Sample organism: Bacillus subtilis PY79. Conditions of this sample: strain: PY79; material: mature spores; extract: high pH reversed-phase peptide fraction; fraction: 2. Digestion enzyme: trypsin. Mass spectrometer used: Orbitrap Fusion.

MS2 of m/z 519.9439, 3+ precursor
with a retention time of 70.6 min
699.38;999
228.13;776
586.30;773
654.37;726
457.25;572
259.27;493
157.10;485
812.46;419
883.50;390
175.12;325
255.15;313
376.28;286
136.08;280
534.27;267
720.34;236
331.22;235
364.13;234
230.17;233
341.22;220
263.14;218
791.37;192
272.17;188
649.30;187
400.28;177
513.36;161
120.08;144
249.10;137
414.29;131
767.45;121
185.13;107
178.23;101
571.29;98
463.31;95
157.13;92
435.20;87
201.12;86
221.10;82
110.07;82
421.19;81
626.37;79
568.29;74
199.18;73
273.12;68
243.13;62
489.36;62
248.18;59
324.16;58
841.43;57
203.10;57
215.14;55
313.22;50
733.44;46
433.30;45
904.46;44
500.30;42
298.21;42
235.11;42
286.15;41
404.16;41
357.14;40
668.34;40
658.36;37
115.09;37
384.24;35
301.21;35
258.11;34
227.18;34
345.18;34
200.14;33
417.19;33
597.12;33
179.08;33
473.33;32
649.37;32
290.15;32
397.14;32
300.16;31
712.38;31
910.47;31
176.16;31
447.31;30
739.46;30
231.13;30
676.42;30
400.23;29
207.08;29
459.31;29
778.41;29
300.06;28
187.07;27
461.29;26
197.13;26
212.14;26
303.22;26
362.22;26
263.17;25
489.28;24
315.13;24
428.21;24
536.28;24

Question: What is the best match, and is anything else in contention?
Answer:
* [TMT6plex]-TPPELAADIMDR, probability 99%

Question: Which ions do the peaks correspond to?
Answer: 175.12 is y1, 290.15 is y2, 421.19 is y3, 534.27 is y4, 649.30 is y5, 720.34 is y6, 791.37 is y7, 904.46 is y8, 331.22 is b1, 654.37 is b4, 767.45 is b5, 273.12 is y2-17, 404.16 is y3-17, 303.22 is a1, 400.28 is a2, 626.37 is a4, 739.46 is a5, 258.11 is internal AAD, 300.16 is internal ADI, 324.16 is internal PPE, 230.17 is cleaved tag

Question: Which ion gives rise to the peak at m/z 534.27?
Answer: The peak at m/z 534.27 is y4: the last 4 residues (IMDR), charge 1+.